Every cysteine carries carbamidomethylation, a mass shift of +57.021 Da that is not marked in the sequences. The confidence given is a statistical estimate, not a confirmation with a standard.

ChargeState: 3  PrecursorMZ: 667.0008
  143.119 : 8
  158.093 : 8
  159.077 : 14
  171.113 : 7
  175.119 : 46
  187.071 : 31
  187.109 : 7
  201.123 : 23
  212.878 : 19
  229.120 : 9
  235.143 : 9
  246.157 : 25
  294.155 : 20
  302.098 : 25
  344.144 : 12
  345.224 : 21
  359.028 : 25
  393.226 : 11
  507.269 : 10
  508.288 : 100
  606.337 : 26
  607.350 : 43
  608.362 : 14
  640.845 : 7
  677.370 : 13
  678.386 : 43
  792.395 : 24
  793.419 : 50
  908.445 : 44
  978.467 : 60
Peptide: VGHVNVADADLDDAVYVAR
Probability: 99%
Chemical formula: C86H135N25O30 | Observed mass: 1997.981 Da
Peak identities:
| m/z | ion |
|---|---|
| 143.119 | VA-CO internal |
| 158.093 | y1-NH3 |
| 159.077 | AD-CO internal |
| 171.113 | VA internal |
| 175.119 | y1 |
| 187.071 | AD internal |
| 201.123 | DL-CO internal |
| 229.120 | DL internal |
| 246.157 | y2 |
| 294.155 | b3 |
| 302.098 | DAD internal |
| 344.144 | DLD internal |
| 345.224 | y3 |
| 393.226 | b4 |
| 507.269 | b5 |
| 508.288 | y4 |
| 606.337 | b6 |
| 607.350 | y5 |
| 677.370 | b7 |
| 678.386 | y6 |
| 792.395 | b8 |
| 793.419 | y7 |
| 908.445 | y8 |
| 978.467 | b10 |

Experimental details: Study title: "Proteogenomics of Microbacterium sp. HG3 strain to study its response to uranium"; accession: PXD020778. Organism of origin: Microbacterium sp. Conditions of this sample: strain: HG3. Cleaved with trypsin. The spectra were recorded on Q Exactive HF.